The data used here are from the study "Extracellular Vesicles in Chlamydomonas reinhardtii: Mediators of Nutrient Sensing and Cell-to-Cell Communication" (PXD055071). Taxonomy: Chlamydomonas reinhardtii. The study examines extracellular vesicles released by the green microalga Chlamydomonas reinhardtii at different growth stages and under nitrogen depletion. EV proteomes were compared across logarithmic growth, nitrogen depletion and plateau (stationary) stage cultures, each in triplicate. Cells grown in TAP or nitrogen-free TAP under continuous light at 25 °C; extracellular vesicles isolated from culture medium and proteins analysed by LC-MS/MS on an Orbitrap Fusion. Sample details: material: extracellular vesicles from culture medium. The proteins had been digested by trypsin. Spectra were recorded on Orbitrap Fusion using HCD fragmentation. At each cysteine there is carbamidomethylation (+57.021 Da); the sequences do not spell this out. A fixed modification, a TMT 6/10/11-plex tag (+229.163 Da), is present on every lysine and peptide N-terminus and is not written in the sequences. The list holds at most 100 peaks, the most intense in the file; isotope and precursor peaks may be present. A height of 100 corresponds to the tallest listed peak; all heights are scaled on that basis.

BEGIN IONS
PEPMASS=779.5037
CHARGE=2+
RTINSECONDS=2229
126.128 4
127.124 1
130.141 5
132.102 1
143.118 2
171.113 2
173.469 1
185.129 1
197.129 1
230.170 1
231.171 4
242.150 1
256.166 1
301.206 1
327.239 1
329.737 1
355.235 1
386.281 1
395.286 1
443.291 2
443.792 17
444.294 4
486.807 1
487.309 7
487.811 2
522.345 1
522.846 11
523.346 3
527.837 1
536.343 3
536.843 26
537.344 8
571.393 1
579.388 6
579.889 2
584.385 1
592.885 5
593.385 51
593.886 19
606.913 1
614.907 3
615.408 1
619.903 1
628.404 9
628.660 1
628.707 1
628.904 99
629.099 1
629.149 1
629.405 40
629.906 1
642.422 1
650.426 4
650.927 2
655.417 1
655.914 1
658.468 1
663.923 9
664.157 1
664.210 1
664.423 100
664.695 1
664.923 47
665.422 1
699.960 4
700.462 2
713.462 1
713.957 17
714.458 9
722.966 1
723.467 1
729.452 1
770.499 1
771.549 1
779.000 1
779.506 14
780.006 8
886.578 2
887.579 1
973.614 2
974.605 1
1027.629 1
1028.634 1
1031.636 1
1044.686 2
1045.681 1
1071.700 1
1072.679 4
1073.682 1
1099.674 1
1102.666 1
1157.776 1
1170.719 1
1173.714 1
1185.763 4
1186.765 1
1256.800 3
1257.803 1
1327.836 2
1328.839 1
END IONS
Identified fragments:
* 132.10 = y1
* 231.17 = y2
* 301.21 = b1
* 658.47 = b2
* 771.55 = b3
* 886.58 = b4
* 973.61 = b5
* 487.31 = b5(2+)
* 1072.68 = b6
* 536.84 = b6(2+)
* 1185.76 = b7
* 593.39 = b7(2+)
* 1256.80 = b8
* 628.90 = b8(2+)
* 1327.84 = b9
* 664.42 = b9(2+)
* 713.96 = b10(2+)
* 355.24 = y4-18
* 527.84 = b6-18(2+)
* 584.39 = b7-18(2+)
* 619.90 = b8-18(2+)
* 655.42 = b9-18(2+)
* 1044.69 = a6
* 770.50 = p-18(2+)
* 779.51 = p(2+)
* 143.12 = int(AV-28)
* 171.11 = int(AV)
* 185.13 = int(LA)
* 242.15 = int(AAV)
* 256.17 = int(LAA)
* 230.17 = tag ion
* 126.13 = reporter ion
* 127.12 = reporter ion
* 130.14 = reporter ion
* 487.81 = b5(2+) iso1
* 537.34 = b6(2+) iso1
* 593.89 = b7(2+) iso1
* 629.41 = b8(2+) iso1
* 629.91 = b8(2+) iso2
* 655.91 = b9-18(2+) iso1
* 664.92 = b9(2+) iso1
* 665.42 = b9(2+) iso2
* 714.46 = b10(2+) iso1
* 780.01 = p(2+) iso1
* 887.58 = b4 iso1
* 1045.68 = a6 iso1
* 1073.68 = b6 iso1
* 1186.77 = b7 iso1
* 1257.80 = b8 iso1
* 1328.84 = b9 iso1
Candidate peptides: {"AKLDSVLAAVL": 0.99}
Molecular formula: C66[13C]8H130N14[15N]2O19; Share of listed intensity explained: 82%; Bond coverage: 10 of 10; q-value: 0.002; From protein: Oxygen-evolving enhancer protein 3, chloroplastic (PSBQ, P12852); Residues: 189-199; Protein's organism: Chlamydomonas reinhardtii; Order not shown by the fragments: none